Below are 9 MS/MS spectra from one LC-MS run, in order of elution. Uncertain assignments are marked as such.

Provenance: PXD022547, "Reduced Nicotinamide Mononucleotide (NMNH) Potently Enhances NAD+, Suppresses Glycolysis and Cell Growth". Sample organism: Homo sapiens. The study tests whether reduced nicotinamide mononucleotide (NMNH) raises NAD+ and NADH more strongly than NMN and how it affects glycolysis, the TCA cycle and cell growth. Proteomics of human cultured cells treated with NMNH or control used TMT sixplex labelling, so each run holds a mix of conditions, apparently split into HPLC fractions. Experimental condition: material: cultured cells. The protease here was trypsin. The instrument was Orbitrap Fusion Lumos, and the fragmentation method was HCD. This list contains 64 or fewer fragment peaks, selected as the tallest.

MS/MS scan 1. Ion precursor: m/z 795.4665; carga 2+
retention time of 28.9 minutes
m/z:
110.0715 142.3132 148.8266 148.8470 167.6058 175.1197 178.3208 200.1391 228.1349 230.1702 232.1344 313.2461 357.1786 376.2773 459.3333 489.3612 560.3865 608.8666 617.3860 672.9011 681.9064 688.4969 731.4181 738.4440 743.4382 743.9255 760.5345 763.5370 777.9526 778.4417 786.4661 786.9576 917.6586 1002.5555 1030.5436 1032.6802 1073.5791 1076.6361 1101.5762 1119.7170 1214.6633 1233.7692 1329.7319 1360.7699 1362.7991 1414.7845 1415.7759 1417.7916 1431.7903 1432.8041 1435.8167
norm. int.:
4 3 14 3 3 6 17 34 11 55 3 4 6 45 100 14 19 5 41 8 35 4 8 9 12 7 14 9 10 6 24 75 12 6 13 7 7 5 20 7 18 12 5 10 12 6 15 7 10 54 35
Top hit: NIENSDK(tmt)AIK(tmt) [very strong]
Annotated peaks:
ion	m/z
parent-NH3²⁺	786.96
cleaved tag	230.17
y1	376.28
y7²⁺	617.39
y8²⁺	681.91
a2	200.14
parent-H2O²⁺	786.47
b8	1101.58
b9	1214.66
y2	489.36
b7	1030.54
y8	1362.80
y4	917.66
y7	1233.77
b2	228.13
y9²⁺	738.44
y8-H2O²⁺	672.90
y6	1119.72
a8	1073.58
y5	1032.68
b3	357.18
y7-NH3²⁺	608.87

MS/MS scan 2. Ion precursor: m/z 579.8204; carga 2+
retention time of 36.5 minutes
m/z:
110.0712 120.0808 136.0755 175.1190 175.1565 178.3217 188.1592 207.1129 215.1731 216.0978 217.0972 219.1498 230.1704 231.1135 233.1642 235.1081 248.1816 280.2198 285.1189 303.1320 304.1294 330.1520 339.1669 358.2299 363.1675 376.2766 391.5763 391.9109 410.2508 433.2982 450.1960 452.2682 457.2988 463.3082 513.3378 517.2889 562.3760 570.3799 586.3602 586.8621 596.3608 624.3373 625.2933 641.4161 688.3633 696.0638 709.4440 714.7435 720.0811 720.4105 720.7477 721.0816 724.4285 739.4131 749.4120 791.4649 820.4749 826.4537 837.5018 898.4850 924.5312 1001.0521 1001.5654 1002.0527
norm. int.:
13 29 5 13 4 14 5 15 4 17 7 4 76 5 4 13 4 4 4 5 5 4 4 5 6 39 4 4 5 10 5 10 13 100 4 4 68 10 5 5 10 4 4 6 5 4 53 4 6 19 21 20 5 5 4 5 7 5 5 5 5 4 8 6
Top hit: FSSQFVSK(tmt) [very strong]
Annotated peaks:
ion	m/z
y2	463.31
cleaved tag	230.17
y3	562.38
y4	709.44
y1	376.28
Imm-F	120.08
internal SQ	216.10
a2	207.11
b2	235.11
b2-H2O	217.10
y5-NH3	820.47
internal SQF	363.17
y5	837.50
b4	450.20
y6	924.53
y5-H2O²⁺	410.25
b3-H2O	304.13
internal SSQ	303.13
internal SSQ-H2O	285.12

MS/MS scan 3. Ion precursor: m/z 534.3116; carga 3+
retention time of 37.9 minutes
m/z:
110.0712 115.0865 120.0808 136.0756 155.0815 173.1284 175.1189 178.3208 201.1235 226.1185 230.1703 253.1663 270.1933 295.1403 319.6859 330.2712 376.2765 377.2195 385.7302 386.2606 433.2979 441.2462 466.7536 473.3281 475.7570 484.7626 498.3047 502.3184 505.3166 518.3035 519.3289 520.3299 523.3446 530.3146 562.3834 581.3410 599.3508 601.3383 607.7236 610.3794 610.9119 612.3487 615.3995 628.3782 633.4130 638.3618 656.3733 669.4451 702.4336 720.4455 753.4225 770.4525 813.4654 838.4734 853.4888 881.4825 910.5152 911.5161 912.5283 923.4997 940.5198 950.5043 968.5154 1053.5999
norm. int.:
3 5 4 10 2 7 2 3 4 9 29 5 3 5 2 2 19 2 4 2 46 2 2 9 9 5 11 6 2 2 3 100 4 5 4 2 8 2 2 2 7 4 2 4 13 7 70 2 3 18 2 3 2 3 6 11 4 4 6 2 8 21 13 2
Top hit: LRLDTGPQSLSGK(tmt) [very strong]
Annotated peaks:
ion	m/z
y3	520.33
b6	656.37
y2	433.30
cleaved tag	230.17
b9-H2O	950.50
y1	376.28
y5	720.45
b9	968.52
y4	633.41
b8	881.48
b4	498.30
internal PQ	226.12
b9-H2O²⁺	475.76
a9	940.52
b5	599.35
b6-H2O	638.36
internal SL-CO	173.13
y3-H2O	502.32
a8	853.49
b9²⁺	484.76
b2-NH3	253.17
a6	628.38
internal SL	201.12
b2	270.19
y5-H2O	702.43
b7²⁺	377.22
b7	753.42
b6-H2O²⁺	319.69
b8²⁺	441.25
internal GP	155.08
b5-H2O	581.34
y4-H2O	615.40

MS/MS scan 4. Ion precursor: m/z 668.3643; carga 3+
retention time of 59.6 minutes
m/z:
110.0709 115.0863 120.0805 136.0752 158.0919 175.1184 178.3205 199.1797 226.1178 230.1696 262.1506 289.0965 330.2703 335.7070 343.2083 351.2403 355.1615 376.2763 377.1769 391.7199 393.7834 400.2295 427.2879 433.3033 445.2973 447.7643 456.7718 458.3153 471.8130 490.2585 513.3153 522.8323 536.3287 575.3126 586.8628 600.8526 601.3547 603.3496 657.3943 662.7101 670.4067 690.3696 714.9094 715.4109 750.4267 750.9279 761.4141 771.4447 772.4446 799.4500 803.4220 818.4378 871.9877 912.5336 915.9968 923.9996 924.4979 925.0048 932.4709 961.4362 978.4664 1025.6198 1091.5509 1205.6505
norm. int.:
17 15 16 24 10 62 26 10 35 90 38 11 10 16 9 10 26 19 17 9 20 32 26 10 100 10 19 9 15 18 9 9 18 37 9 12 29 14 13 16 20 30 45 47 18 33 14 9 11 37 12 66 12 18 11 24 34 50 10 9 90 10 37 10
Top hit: K(tmt)SPQELLC(cam)GASLISDR [strong]
Annotated peaks:
ion	m/z
b2	445.30
cleaved tag	230.17
y9	978.47
y8	818.44
y1	175.12
b5	799.45
y10	1091.55
internal PQ	226.12
b5²⁺	400.23
y6	690.37
b2-H2O	427.29
internal PQE	355.16
b4	670.41
b6²⁺	456.77
b6	912.53
y4	490.26
y3	377.18
b4²⁺	335.71
y7	761.41
y5	603.35
internal C(cam)GA	289.10
a1	330.27
y1-NH3	158.09
b6-H2O²⁺	447.76
b7	1025.62
b7²⁺	513.32
b5-NH3²⁺	391.72
y9-NH3	961.44

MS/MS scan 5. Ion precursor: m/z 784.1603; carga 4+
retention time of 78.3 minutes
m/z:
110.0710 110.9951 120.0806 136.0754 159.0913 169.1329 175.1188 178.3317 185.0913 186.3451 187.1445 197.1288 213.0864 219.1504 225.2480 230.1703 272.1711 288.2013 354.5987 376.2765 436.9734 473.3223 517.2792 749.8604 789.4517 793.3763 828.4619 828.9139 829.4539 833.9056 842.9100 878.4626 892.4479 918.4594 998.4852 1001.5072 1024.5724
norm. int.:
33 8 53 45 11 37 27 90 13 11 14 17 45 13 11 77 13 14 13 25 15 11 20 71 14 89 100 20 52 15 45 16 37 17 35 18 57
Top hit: (tmt)-RSQFFEQGSSDSVVPDLPVPTISAPSR with an M+1 precursor [strong]
Annotated peaks:
ion	m/z
y8	828.46
b12²⁺	793.38
cleaved tag	230.17
b11²⁺	749.86
y10	1024.57
Imm-F	120.08
internal PD	213.09
b13²⁺	842.91
b14²⁺	892.45
internal VP-CO	169.13
b16²⁺	998.49
y1	175.12
y5	517.28
internal VP	197.13
b5-NH3	878.46
b13-H2O²⁺	833.91
internal PS	185.09

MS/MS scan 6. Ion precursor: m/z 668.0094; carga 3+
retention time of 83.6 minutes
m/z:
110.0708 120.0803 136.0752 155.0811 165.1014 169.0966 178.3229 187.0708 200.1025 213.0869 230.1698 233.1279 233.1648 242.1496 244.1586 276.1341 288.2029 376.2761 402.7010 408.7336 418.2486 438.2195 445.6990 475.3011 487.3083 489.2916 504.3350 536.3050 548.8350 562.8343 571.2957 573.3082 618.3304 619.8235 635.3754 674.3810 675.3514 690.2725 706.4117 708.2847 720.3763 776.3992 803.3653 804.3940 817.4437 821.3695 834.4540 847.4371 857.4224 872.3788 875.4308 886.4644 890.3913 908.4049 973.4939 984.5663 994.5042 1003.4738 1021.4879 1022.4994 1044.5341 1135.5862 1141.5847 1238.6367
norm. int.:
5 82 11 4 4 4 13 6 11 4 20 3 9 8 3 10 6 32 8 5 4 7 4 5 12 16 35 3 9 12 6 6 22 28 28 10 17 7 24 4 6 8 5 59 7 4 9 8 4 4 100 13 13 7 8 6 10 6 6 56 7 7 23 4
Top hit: DPYSGSTISLFQAMQK(tmt) [very strong]
Annotated peaks:
ion	m/z
Imm-F	120.08
y2	504.34
y1	376.28
y3	635.38
y4	706.41
cleaved tag	230.17
y14-H2O²⁺	886.46
b9-H2O	890.39
y2-NH3	487.31
Imm-Y	136.08
y5-NH3	817.44
b9	908.40
b7-H2O	690.27
b10	1021.49
b10-H2O	1003.47
b8-H2O	803.37
b7	708.28
b8	821.37
b2	213.09
y2-NH3²⁺	244.16

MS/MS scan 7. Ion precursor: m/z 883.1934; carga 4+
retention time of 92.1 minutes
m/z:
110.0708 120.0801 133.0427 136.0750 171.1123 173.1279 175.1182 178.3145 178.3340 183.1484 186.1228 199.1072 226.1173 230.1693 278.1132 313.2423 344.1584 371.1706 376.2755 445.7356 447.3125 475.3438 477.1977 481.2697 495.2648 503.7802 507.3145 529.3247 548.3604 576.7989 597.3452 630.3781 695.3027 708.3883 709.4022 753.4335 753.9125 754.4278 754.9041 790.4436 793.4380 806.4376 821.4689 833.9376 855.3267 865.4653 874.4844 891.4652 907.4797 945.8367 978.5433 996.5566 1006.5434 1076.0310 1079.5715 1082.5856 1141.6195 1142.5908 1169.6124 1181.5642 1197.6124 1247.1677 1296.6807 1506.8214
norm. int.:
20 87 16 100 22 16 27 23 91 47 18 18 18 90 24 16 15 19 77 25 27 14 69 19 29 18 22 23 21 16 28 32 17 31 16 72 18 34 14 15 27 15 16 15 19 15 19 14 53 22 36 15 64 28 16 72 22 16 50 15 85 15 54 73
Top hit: TGNK(tmt)YNVYPTYDFAC(cam)PIVDSIEGVTHALR [strong]
Annotated peaks:
ion	m/z
Imm-Y	136.08
cleaved tag	230.17
Imm-F	120.08
y11	1197.61
y14	1506.82
y10	1082.59
y7	753.43
internal PTYD	477.20
b7	1006.54
y12	1296.68
b6	907.48
b8	1169.61
y9-NH3	978.54
b4	630.38
b7-NH3²⁺	495.26
y5	597.35
y1	175.12
b5	793.44
b6-NH3²⁺	445.74
internal YN	278.11
internal GNK(tmt)	529.32
internal PT-CO	171.11
a8	1141.62
Imm-H	110.07
internal C(cam)PI	371.17
internal PT	199.11
y14²⁺	753.91
b7²⁺	503.78
internal PTYDFA	695.30
Imm-C(cam)	133.04
b8-NH3²⁺	576.80
y15²⁺	833.94

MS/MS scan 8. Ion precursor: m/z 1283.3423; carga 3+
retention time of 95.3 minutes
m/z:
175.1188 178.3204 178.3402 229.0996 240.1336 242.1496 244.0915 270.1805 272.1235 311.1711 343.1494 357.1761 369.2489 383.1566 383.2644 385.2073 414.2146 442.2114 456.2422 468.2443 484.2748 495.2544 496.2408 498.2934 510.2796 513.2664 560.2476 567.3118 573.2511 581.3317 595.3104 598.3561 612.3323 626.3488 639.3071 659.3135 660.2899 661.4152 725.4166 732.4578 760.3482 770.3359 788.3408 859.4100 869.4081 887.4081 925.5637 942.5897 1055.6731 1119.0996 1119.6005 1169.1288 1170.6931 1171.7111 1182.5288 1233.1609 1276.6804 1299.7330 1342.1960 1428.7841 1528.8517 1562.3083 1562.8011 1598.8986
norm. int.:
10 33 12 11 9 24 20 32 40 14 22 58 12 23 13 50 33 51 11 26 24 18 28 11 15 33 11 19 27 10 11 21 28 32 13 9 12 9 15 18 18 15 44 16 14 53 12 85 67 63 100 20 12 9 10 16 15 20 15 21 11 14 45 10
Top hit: IQDVGLVPMGGVMSGAVPAAAAQEAVEEDIPIAK(tmt)ER [strong]
Annotated peaks:
ion	m/z
y19²⁺ isotope	1119.60
y6	942.59
y7	1055.67
y19²⁺	1119.10
b3	357.18
internal PMGGV	442.21
internal DVGL	385.21
y29²⁺ isotope	1562.80
internal DVG	272.12
b5	513.27
internal VGL	270.18
b6	626.35
b5-NH3	496.24
internal PMGGVM	573.25
b2	242.15
y10	1428.78
a6	598.36
y9	1299.73
y4	732.46
b5-H2O	495.25
b7	725.42
y29²⁺	1562.31
internal PAAA	311.17
internal VGLV	369.25
y6-NH3	925.56
y8	1170.69
b4	456.24
y1	175.12
y12	1598.90
internal PAA	240.13
y3	661.42

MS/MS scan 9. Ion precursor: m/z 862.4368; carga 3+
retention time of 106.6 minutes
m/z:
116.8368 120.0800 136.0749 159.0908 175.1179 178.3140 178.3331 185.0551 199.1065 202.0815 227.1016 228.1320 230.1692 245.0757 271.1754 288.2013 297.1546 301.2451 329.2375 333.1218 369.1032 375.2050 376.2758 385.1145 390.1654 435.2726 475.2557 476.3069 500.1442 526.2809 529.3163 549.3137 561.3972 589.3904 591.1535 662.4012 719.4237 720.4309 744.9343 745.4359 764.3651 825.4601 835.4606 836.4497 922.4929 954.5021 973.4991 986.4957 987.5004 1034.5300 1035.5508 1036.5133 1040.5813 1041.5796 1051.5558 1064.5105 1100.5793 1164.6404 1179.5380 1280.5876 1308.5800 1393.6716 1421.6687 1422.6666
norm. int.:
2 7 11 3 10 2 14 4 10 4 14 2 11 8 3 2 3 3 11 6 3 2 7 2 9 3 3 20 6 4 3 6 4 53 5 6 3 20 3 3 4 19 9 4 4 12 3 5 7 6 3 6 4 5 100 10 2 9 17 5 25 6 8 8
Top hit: (tmt)-VFIMDSC(cam)D(-h2o)ELIPEYLNFIR [moderate]; or (tmt)-VFIMDS(-h2o)C(cam)DELIPEYLNFIR [very weak]
Annotated peaks under the best match:
ion	m/z
y8	1051.56
b3	589.39
b9	1308.58
b2	476.31
b4	720.43
y6	825.46
b8	1179.54
internal PE	227.10
y7	954.50
cleaved tag	230.17
Imm-Y	136.07
b1	329.24
internal PE-CO	199.11
b7-H2O	1064.51
y1	175.12
internal PEY	390.17
b5	835.46
y9	1164.64
b10 isotope	1422.67
b10	1421.67
Imm-F	120.08
y4	549.31
y8-NH3	1034.53
y5	662.40
a10	1393.67
a9	1280.59
a3	561.40
y8²⁺	526.28
b6	922.49
internal PEYLNF	764.37
a1	301.25
y3	435.27
y2-NH3	271.18
y2	288.20
internal LN	228.13
internal LNF	375.21